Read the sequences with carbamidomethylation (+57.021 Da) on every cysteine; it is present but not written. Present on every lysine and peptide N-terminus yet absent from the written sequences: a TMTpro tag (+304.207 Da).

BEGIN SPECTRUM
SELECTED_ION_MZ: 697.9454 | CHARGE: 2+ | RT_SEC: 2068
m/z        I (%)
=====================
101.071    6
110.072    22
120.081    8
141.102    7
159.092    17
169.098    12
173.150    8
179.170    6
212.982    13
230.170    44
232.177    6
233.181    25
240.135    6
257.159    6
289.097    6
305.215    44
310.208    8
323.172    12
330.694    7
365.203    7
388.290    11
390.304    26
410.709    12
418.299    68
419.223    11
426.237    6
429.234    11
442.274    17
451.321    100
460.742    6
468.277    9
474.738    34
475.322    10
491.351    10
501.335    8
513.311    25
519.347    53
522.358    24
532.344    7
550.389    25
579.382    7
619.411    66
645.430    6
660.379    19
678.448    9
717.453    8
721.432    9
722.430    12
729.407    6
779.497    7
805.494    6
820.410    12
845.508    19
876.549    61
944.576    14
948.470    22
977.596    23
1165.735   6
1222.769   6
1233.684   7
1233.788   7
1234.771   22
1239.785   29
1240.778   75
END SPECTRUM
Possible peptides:
1. LTPTQVK | 0.99
Modified residues: only the fixed ones
Formula: C51[13C]14H113N11[15N]4O17
Matched intensity: 41%
Bonds covered: 6 of 6
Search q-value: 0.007
Order taken from the database: none
What each peak is: 101.07 = Imm-Q, 305.22 = whole tag, 390.30 = a1+, 418.30 = b1+, 426.24 = internal PTQV, 451.32 = y1+, 491.35 = a2+, 501.34 = b2-H2O+, 519.35 = b2+, 550.39 = y2+, 678.45 = y3+, 717.45 = b4+, 779.50 = y4+, 845.51 = b5+, 876.55 = y5+, 944.58 = b6+, 977.60 = y6+

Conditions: The sample comes from Homo sapiens. Experimental condition: material: cells; health: childhood B cell precursor acute lymphoblastic leukemia; extract: soluble protein after heat treatment; fraction: 56. The proteins had been digested by trypsin. For these measurements the instrument was Q Exactive HF and fragmentation was done by HCD.